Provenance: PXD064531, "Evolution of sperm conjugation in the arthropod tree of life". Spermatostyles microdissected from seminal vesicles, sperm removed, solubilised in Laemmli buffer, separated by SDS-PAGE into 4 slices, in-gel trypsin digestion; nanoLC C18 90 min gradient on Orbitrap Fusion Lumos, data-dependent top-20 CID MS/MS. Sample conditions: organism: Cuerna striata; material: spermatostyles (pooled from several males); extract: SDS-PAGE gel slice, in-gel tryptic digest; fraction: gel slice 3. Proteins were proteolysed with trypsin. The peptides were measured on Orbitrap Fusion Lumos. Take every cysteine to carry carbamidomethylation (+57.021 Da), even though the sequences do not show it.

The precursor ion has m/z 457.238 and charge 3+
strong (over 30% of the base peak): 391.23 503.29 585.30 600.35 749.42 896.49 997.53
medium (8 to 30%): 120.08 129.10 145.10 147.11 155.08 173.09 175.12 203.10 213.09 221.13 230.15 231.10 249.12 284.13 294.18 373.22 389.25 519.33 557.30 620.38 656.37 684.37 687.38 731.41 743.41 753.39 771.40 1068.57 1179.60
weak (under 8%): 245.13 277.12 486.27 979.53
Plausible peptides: {"ATEATFETKPFK": "high"}
Mods: none
Elemental formula: C63H96N14O20
Monoisotopic mass: 1368.6925 Da
Matched intensity: 57%
Bonds covered: 10 of 11
Order not fixed by the main ion series: A1-T2
Fragment assignments:
129.10  y1-H2O
145.10  a2
147.11  y1
155.08  b2-H2O
173.09  b2
203.10  int(TE-CO)
213.09  int(TE-H2O)
221.13  int(TF-CO)
230.15  int(TK)
231.10  int(TE)
245.13  int(PF)
249.12  int(TF)
277.12  int(FE)
284.13  b3-H2O
294.18  y2
373.22  y3-H2O
391.23  y3
519.33  y4
620.38  y5
731.41  y6-H2O
749.42  y6
896.49  y7
979.53  y8-H2O
997.53  y8
1068.57  y9
1179.60  y10-H2O